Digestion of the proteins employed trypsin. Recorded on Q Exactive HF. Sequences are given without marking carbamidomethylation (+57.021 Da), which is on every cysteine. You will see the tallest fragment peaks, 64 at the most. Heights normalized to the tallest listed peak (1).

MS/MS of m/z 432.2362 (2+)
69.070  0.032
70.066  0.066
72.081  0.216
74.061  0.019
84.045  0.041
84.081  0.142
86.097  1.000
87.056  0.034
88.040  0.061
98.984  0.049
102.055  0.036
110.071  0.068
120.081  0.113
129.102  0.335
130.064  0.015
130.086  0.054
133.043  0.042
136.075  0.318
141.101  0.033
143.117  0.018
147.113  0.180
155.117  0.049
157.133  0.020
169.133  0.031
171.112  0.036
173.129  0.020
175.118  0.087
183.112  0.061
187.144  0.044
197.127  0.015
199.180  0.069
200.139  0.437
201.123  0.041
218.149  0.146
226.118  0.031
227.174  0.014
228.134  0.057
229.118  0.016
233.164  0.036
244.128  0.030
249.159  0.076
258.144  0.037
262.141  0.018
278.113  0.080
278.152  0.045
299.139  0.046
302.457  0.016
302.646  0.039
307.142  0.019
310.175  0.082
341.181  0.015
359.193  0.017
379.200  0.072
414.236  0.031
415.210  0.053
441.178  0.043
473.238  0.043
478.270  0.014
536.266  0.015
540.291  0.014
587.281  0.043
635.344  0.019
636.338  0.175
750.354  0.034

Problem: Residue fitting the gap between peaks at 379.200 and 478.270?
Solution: It works out to 99.070, which fits valine (V) (residue mass 99.068).

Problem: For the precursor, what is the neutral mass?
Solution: The m/z less the proton mass (1.00728), all multiplied by 2, is 862.458 Da.

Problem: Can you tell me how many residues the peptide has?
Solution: 8 residues in total.

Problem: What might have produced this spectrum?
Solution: NISAVTMK
Probability: 0.98
Lower-ranked matches: n/a

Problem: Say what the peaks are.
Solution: 147.113 y(1) | 278.152 y(2) | 379.200 y(3) | 478.270 y(4) | 636.338 y(6) | 228.134 b(2) | 129.102 y(1)-H2O | 130.086 y(1)-NH3 | 87.056 a(1) | 200.139 a(2) | 143.117 internal-AV-CO | 171.112 internal-AV | 173.129 internal-IS-CO | 183.112 internal-IS-H2O | 201.123 internal-IS | 258.144 internal-SAV | 359.193 internal-SAVT | 72.081 imm. V | 74.061 imm. T | 84.081 imm. K-NH3 | 86.097 imm. L/I

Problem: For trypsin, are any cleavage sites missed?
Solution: Count: 0.